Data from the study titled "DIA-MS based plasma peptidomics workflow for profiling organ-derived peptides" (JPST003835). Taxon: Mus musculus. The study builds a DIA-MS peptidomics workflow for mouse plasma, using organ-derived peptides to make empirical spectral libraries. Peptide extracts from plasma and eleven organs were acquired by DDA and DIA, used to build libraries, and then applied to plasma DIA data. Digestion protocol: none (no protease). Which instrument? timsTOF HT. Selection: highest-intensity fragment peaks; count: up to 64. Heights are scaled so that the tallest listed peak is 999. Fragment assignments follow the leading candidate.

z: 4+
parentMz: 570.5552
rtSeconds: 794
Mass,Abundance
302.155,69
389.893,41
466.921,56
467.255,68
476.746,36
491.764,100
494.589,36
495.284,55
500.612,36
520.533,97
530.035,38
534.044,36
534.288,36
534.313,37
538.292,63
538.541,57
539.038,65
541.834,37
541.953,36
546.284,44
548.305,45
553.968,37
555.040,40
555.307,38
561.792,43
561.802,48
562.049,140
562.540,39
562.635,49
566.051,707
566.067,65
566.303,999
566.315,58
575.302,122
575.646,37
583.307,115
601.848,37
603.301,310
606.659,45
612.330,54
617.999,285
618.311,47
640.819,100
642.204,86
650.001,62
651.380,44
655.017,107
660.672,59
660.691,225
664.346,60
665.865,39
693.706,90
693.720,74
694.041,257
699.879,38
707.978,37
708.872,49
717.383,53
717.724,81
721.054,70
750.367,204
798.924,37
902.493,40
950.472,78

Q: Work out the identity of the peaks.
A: prec-NH3^4 566.303, prec-H2O^4 566.051, y4 603.301, y15^3 617.999, y16^3 660.691, y5 750.367, y14^3 575.302, y9^2 583.307, y10^2 640.819, b9-NH3^2 491.764, y17^4 520.533, y17^3 693.706, y18^3 iso1 717.724, y7 950.472, y4^2 302.155, b5-H2O 538.292, y18^3 717.383, b13^2 708.872, y13^3 546.284, b13-H2O^2 699.879

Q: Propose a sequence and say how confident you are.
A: EAVQKSRTVDSKSLFHYRQ
ID confidence: 0.99